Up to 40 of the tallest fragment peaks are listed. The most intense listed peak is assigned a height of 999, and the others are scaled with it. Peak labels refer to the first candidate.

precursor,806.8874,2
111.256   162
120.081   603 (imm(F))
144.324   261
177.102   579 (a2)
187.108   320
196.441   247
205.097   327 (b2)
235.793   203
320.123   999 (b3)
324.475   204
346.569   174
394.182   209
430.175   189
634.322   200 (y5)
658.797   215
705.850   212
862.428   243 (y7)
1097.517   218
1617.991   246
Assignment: GFDVFNALDLMENK
Confidence: high
Modifications: none
Calculated mass: 1611.7603 Da
Precursor mass error: -0.0 ppm
Explained intensity: 51%

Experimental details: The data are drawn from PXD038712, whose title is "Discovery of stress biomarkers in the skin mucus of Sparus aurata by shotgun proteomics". Sample origin: Sparus aurata. Sample details: material: skin mucus; treatment: hypoxia. Digestion: trypsin. Measurements were performed with Q Exactive as the instrument.